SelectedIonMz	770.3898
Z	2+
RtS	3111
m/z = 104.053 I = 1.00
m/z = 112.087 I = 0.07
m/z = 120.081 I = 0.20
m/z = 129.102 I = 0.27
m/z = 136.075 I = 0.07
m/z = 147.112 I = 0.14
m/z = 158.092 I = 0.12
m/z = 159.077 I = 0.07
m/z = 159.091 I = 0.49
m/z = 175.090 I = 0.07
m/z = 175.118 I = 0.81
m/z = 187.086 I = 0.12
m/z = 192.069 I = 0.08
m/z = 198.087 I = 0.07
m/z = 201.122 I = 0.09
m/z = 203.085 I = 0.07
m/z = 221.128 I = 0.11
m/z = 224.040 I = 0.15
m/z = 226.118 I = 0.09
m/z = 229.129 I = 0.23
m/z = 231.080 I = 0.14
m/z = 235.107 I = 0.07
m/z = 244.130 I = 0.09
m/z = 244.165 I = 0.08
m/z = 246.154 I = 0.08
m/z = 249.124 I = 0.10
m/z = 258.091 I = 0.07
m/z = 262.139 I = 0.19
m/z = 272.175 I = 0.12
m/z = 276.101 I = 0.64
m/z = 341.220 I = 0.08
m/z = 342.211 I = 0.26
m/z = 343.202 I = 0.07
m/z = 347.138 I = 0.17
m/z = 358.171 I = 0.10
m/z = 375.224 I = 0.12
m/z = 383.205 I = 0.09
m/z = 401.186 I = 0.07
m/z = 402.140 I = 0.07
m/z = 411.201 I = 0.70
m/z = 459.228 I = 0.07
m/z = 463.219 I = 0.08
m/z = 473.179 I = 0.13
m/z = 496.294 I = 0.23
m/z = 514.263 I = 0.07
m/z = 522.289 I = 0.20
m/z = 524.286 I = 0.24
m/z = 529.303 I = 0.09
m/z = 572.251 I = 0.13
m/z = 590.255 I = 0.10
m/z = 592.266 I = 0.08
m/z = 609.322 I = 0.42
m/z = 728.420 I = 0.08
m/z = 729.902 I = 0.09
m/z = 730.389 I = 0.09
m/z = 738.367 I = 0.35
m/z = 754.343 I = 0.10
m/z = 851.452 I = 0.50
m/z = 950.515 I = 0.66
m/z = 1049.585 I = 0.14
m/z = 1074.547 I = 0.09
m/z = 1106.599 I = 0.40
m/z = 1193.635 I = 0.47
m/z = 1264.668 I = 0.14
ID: SGMASGVVIESFLDK, confident
PTMs: none | Error: +0.0 ppm | Matched intensity: 55% | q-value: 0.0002 | Measured neutral mass: 1538.765 Da
Fragment annotation: 104.053 [M immonium], 120.081 [F immonium], 129.102 [y1-H2O], 147.112 [y1], 159.077 [AS internal], 175.090 [MA-CO internal], 203.085 [MA internal], 235.107 [SF internal], 244.130 [y2-H2O], 258.091 [b3-H2O], 262.139 [y2], 276.101 [b3], 347.138 [b4], 375.224 [y3], 463.219 [SFLD internal], 473.179 [b6-H2O], 522.289 [y4], 572.251 [b7-H2O], 590.255 [b7], 609.322 [y5], 738.367 [y6], 851.452 [y7], 950.515 [y8], 1049.585 [y9], 1106.599 [y10], 1193.635 [y11], 1264.668 [y12]

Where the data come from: Proteolysis: trypsin. Instrument | Q Exactive HF.